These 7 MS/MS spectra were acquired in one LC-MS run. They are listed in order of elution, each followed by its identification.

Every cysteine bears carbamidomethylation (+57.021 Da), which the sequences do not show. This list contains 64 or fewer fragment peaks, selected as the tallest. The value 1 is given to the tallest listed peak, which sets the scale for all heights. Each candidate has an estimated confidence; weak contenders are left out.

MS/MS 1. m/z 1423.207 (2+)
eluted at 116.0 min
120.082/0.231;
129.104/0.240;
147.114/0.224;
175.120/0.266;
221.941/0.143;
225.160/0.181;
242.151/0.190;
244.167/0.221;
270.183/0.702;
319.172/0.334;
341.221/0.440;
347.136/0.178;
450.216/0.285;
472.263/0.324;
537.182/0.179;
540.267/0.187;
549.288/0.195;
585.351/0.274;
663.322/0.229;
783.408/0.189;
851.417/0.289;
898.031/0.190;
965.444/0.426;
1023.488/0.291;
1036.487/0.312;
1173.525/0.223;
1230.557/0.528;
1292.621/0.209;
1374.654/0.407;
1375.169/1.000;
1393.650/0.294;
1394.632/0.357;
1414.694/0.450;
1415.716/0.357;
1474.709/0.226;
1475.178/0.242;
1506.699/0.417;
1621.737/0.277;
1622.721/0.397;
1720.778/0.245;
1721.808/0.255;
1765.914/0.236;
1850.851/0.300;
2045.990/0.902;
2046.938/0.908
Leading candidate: LGVIAMNTPVEVDIYGHANSTNVMGSR (prob. 98%)
Backbone bonds with an ion: 18 of 26 | From protein: Acetyl-CoA hydrolase (ACH1, P83773) | Observed mass: 2844.399 Da
Peak annotations: 175.12 y1; 270.18 b3; 319.17 y3; 341.22 int GVIA; 347.14 int MNT; 450.22 y4; 540.27 int PVEVD; 549.29 y5; 585.35 b6; 663.32 y6; 783.41 b8-NH3; 851.42 y8; 965.44 y9; 1023.49 y19++; 1036.49 y10; 1173.53 y11; 1230.56 y12; 1292.62 b25++; 1393.65 y13; 1414.69 p-NH3++; 1506.70 y14; 1621.74 y15; 1720.78 y16; 2045.99 y19

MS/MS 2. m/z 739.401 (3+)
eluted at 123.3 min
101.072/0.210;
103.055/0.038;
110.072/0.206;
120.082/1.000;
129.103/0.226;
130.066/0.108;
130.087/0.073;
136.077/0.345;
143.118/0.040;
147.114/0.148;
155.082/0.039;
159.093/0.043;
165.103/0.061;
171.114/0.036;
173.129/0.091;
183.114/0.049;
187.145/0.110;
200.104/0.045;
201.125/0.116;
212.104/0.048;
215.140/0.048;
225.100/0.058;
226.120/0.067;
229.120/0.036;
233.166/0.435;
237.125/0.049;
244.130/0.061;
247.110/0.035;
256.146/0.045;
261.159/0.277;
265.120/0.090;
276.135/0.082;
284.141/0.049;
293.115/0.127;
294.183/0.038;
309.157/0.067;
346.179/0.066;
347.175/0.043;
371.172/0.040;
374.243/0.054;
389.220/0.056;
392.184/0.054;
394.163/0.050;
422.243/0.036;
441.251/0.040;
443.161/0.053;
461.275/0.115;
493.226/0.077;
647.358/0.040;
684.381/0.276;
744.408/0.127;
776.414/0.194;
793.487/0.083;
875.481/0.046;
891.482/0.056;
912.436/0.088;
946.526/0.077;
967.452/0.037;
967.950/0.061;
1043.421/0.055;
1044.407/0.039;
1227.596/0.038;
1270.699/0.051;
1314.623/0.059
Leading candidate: VTYEVIGSPPNIAVPTHFFK (prob. 99%)
Backbone bonds with an ion: 9 of 19 | From protein: Endonuclease (CAALFM_C500280CA, Q5A4X9) | Observed mass: 2215.181 Da
Peak annotations: 110.07 immonium H; 120.08 immonium F; 129.10 y1-H2O; 130.09 y1-NH3; 136.08 immonium Y; 143.12 int IG-CO; 147.11 y1; 171.11 int IG; 173.13 a2; 183.11 b2-H2O; 201.13 b2; 212.10 int PN; 229.12 int EV; 237.13 int TY-CO; 247.11 int TY-H2O; 265.12 int TY; 293.12 int YE; 294.18 y2; 309.16 int PPN; 346.18 b3-H2O; 392.18 int YEV; 394.16 int TYE; 422.24 int PPNI; 441.25 y3; 684.38 y12++; 776.41 y6; 875.48 y7; 946.53 y8; 1270.70 y11

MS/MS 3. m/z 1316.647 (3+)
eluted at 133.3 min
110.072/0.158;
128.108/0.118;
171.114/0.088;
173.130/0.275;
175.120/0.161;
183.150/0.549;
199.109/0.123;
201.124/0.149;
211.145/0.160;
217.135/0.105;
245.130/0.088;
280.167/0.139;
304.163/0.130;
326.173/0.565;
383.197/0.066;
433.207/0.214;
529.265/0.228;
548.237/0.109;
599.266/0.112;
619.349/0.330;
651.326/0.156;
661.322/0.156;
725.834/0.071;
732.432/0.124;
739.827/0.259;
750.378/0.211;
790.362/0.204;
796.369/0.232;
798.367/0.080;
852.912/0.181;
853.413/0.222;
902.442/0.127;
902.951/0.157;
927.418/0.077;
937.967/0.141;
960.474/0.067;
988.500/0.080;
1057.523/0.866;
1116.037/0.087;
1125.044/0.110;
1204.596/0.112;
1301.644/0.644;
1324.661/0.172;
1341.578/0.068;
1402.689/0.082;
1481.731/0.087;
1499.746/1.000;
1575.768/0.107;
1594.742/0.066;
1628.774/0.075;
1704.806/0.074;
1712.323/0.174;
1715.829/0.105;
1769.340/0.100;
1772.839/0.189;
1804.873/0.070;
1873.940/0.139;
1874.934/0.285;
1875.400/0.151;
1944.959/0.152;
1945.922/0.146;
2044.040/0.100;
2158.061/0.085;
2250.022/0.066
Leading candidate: VTPIDGSEAQEVEADHIIVATGSEPTPFPGIEIDEER (prob. 90%)
Backbone bonds with an ion: 16 of 36 | From protein: Dihydrolipoyl dehydrogenase (LPD1, Q59RQ6) | Observed mass: 3946.919 Da
Peak annotations: 110.07 immonium H; 171.11 int VA; 173.13 a2; 175.12 y1; 183.15 int PI-CO; 199.11 int TP; 201.12 b2; 211.15 int PI; 217.14 int PF-CO; 245.13 int PF; 280.17 b3-H2O; 304.16 y2; 326.17 int PID; 383.20 int PIDG; 433.21 y3; 529.27 y9++; 548.24 y4; 599.27 int PIDGSE; 651.33 y11++; 661.32 y5; 750.38 y13++; 790.36 y6; 960.47 y8; 1057.52 y9; 1204.60 y10; 1301.64 y11; 1402.69 y12; 1481.73 y13-H2O; 1499.75 y13; 1715.83 y15; 1769.34 y33++; 1772.84 y16; 2158.06 b21-H2O

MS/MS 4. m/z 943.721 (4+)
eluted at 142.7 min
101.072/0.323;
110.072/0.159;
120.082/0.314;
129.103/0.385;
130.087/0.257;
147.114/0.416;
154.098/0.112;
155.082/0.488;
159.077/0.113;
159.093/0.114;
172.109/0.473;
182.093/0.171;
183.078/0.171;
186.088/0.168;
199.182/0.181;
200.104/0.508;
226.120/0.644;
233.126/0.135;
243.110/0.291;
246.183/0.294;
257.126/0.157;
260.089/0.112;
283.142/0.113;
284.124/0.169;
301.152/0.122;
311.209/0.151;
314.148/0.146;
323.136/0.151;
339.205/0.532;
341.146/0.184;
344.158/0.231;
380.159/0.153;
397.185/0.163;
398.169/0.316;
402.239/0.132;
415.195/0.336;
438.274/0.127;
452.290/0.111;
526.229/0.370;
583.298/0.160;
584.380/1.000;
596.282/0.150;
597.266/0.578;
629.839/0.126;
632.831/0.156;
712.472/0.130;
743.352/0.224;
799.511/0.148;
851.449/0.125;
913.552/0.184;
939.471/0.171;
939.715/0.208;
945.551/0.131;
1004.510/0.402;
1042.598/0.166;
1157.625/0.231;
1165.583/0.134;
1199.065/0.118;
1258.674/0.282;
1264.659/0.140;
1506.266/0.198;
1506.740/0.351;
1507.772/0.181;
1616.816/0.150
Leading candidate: QATGGQAFPQLIFDHWQVMSGDVTDENSKPGAIVK (prob. 90%)
Backbone bonds with an ion: 15 of 34 | From protein: Elongation factor 2 (EFT2, Q5A0M4) | Observed mass: 3770.855 Da
Peak annotations: 101.07 a1; 110.07 immonium H; 120.08 immonium F; 129.10 y1-H2O; 130.09 y1-NH3; 147.11 y1; 155.08 int PG; 159.08 int TG; 159.09 immonium W; 172.11 a2; 182.09 b2-H2O; 183.08 b2-NH3; 186.09 int GQ; 200.10 b2; 226.12 int PQ; 243.11 int GGQ; 246.18 y2; 257.13 int GQA; 260.09 int SGD; 283.14 b3-H2O; 284.12 b3-NH3; 301.15 b3; 314.15 int GGQA; 339.21 int PQL; 341.15 b4-NH3; 344.16 int TGGQ; 397.19 b5-H2O; 398.17 b5-NH3; 415.20 b5; 438.27 int PGAIV; 452.29 int PQLI; 526.23 b6-NH3; 583.30 y17+++; 584.38 y6; 596.28 b7-H2O; 597.27 b7-NH3; 629.84 y12++; 712.47 y7; 743.35 b8-H2O; 799.51 y8; 913.55 y9; 939.47 p-NH3++++; 939.72 p-NH3++++ isotope; 1004.51 y27+++; 1042.60 y10; 1157.63 y11; 1199.07 b22-H2O++; 1258.67 y12; 1506.27 y27++; 1616.82 y16

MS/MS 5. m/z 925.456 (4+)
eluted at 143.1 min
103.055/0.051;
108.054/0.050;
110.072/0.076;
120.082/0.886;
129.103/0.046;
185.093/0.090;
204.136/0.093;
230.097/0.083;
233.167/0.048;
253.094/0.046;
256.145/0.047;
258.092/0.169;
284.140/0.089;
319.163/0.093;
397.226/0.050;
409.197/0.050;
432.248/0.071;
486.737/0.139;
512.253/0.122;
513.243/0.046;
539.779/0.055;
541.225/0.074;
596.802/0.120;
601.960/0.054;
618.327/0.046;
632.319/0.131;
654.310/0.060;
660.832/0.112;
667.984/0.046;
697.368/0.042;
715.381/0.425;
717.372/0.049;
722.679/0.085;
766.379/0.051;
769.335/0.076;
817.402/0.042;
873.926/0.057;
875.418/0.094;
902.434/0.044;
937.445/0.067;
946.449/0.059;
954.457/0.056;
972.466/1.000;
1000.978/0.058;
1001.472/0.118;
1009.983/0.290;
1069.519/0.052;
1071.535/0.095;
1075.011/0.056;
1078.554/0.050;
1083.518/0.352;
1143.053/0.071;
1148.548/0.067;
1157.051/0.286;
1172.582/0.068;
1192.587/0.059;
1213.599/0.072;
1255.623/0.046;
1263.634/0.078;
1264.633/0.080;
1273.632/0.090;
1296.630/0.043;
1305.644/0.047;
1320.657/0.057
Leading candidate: HDRPGLLSMANAGPNTNGSQFFITTVPCPWLDGK (prob. 99%)
Backbone bonds with an ion: 22 of 33 | Observed mass: 3697.795 Da
Peak annotations: 110.07 immonium H; 120.08 immonium F; 129.10 y1-H2O; 204.14 y2; 230.10 int PC-CO; 253.09 b2; 256.15 int PW-CO; 258.09 int PC; 284.14 int PW; 319.16 y3; 397.23 int PWL; 409.20 b3; 432.25 y4; 486.74 y8++; 512.25 int PWLD; 539.78 b10++; 541.23 int PCPW; 596.80 b11++; 601.96 b18+++; 618.33 y5; 632.32 b12++; 654.31 int PCPWL; 660.83 b13++; 697.37 y6-H2O; 715.38 y6; 722.68 b21+++; 766.38 b15++; 769.34 int PCPWLD; 873.93 b17++; 875.42 y7; 902.43 b18++; 937.45 b19-NH3++; 954.46 y8-H2O; 972.47 y8; 1000.98 b20-H2O++; 1001.47 b20-NH3++; 1009.98 b20++; 1071.54 y9; 1075.01 b21-NH3++; 1078.55 b10; 1083.52 b21++; 1148.55 b22-NH3++; 1157.05 b22++; 1172.58 y10; 1192.59 b11; 1213.60 b23++; 1255.62 y11-H2O; 1263.63 b12; 1264.63 b12 isotope; 1273.63 y11; 1305.64 b25-H2O++; 1320.66 b13

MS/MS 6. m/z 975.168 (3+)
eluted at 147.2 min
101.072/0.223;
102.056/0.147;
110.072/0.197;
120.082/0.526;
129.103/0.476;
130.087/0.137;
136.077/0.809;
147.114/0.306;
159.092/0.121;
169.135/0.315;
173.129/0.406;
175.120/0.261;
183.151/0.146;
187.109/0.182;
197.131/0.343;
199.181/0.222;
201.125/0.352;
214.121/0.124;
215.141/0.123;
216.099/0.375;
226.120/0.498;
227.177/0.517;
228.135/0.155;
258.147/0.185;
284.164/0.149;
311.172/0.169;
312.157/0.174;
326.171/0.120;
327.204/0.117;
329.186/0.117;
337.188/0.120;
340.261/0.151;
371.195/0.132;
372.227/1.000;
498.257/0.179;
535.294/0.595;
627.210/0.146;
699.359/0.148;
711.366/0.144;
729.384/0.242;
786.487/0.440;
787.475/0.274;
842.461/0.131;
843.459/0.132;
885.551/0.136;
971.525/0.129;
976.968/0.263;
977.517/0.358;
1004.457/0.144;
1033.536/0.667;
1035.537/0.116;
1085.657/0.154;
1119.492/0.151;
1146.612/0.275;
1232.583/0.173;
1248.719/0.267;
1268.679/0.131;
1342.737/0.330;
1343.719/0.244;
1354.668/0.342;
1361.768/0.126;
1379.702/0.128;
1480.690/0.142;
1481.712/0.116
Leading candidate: TVESVNVIISTYCDPVLGDVQVYPQK (prob. 90%)
Backbone bonds with an ion: 9 of 25 | From protein: Elongation factor 2 (EFT2, Q5A0M4) | Observed mass: 2922.482 Da
Peak annotations: 101.07 immonium Q; 102.06 immonium E; 129.10 y1-H2O; 130.09 y1-NH3; 136.08 immonium Y; 147.11 y1; 173.13 a2; 201.13 b2; 258.15 y2-NH3; 312.16 b3-H2O; 327.20 int NVI; 372.23 y3; 498.26 b5-H2O; 535.29 y4; 711.37 b7-H2O; 729.38 b7; 842.46 b8; 843.46 b8 isotope; 1033.54 y9; 1146.61 y10; 1342.74 y12

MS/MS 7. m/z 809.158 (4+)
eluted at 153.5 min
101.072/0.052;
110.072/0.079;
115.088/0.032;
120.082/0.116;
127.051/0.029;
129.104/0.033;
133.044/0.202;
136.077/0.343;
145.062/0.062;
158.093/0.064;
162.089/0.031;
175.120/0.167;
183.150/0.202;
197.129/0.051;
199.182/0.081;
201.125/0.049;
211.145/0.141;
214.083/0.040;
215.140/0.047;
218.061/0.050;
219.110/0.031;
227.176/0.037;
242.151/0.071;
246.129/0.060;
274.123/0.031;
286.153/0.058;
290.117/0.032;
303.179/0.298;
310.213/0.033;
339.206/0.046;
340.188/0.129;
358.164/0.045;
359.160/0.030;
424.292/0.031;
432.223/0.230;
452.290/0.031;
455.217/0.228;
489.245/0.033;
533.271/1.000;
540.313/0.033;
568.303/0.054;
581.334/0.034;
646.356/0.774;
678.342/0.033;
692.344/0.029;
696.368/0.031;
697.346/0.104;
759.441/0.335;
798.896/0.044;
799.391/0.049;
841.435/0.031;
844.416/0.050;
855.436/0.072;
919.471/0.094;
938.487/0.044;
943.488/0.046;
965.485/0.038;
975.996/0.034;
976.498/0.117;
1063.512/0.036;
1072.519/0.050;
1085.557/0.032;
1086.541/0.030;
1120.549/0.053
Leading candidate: AGLPLEDLEFVQFHPSGIYGSGCLITEGAR (prob. 99%)
Backbone bonds with an ion: 15 of 29 | From protein: Succinate dehydrogenase [ubiquinone] flavoprotein subunit, mitochondrial (SDH12, Q5A1E8) | Observed mass: 3232.603 Da
Peak annotations: 101.07 a2; 110.07 immonium H; 120.08 immonium F; 127.05 int SG-H2O; 133.04 immonium C(cam); 136.08 immonium Y; 145.06 int SG; 158.09 y1-NH3; 175.12 y1; 183.15 int LP-CO; 197.13 int IT-H2O; 199.18 int LI-CO; 211.15 int LP; 215.14 int IT; 218.06 int GC; 227.18 int LI; 242.15 b3; 246.13 int CL-CO; 274.12 int CL; 286.15 y3-NH3; 303.18 y3; 339.21 b4; 340.19 int PLE; 358.16 int LED; 359.16 int TEGA; 424.29 a5; 432.22 y4; 452.29 b5; 455.22 int PLED; 533.27 y5; 568.30 int PLEDL; 581.33 b6; 646.36 y6; 697.35 int PLEDLE; 759.44 y7; 919.47 y8; 938.49 b9; 976.50 y9; 1085.56 b10; 1120.55 y11

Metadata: The biological material was derived from Candida albicans. The study examines how loss of the main mitochondrial RNA-degrading complex (mtEXO) changes the mitochondrial proteome of Candida albicans. Proteins from mitochondria isolated from mutant and control strains were compared by LC-MS/MS. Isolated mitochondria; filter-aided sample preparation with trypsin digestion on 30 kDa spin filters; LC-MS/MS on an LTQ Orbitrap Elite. Sample details: material: isolated mitochondria; extract: FASP trypsin digest. Protein cleavage by trypsin. Instrument: LTQ Orbitrap Elite (fragmentation by HCD).